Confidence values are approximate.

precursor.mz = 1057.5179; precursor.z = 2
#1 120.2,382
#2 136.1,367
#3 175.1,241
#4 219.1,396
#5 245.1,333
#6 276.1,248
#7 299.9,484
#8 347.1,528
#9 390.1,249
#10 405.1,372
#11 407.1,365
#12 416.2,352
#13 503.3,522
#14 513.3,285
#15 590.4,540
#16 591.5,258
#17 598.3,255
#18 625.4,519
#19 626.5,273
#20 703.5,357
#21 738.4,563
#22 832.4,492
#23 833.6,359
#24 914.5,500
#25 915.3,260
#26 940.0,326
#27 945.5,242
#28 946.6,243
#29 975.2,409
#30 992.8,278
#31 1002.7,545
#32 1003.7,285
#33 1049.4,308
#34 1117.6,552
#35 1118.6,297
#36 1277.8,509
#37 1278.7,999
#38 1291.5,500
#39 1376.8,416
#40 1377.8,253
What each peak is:
mz,ion
120.2,imm(F)
136.1,imm(Y)
175.1,y1
219.1,b2
347.1,b3
416.2,y4
503.3,y5
590.4,y6
591.5,y6 isotope
625.4,b5
626.5,b5 isotope
703.5,y7
738.4,b6
832.4,y8
945.5,y9
1002.7,y10
1003.7,y10 isotope
1049.4,parent-NH3++
1117.6,y11
1118.6,y11 isotope
1277.8,y12
1376.8,y13
1377.8,y13 isotope
What it could be:
1) AFQYDIVC(+57.02)N(+0.98)GIELSSGAIR: 95%
Calculated mass: 2113.0150 Da; Explained intensity: 59%; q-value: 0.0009; Organism: Methylorubrum extorquens; Observed mass: 2113.021 Da; Order not shown by the fragments: A1-F2, Y4-D5, G16-I18

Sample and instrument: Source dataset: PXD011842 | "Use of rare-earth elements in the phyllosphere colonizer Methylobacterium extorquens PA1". Material from Methylorubrum extorquens PA1 was analysed. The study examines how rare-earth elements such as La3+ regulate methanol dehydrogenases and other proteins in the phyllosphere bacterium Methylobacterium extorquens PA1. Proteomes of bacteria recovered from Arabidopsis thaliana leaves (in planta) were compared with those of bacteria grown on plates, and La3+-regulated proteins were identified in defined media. Sample conditions: strain: PA1; material: bacterial cells. Digestion protease: trypsin. Acquisition: HCD on Orbitrap Fusion. Fragment masses are of low resolution, good to about 0.5 m/z.